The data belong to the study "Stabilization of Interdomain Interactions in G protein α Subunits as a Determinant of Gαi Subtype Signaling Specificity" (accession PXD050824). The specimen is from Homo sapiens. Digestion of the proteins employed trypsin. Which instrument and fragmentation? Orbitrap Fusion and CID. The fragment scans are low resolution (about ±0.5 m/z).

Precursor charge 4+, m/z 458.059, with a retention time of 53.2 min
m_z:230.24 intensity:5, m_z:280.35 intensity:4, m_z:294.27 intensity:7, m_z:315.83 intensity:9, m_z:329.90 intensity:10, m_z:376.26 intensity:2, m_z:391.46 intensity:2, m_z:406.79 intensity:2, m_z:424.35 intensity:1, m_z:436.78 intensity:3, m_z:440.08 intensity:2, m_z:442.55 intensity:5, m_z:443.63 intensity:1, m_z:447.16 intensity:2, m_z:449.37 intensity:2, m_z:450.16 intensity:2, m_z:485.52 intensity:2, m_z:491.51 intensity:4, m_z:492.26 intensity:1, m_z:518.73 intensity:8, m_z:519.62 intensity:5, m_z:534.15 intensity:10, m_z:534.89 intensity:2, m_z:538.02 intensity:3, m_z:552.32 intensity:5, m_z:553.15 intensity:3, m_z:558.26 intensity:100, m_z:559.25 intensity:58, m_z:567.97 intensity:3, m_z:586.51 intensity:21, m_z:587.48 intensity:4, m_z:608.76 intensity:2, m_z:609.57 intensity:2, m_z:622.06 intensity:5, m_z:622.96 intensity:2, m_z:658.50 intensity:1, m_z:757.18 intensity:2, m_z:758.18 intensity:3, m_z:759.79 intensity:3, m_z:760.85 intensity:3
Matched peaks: y6++ at 538.02 | y7++ +P at 586.51 | y8++ +A at 622.06 | b1++ +(tmt)-K(tmt) at 294.27 | b2++ +A at 329.90
Candidate: (tmt)-K(tmt)APGVANK(tmt)K(tmt), probability 99%
Formula: C72[13C]16H153N17[15N]4O19
Calculated mass: 1828.2070 Da
Cleavages seen: 3 of 8
Source protein: Coxsackievirus and adenovirus receptor (CXADR, P78310)
Location: 124-132
Order not shown by the fragments: G4-K9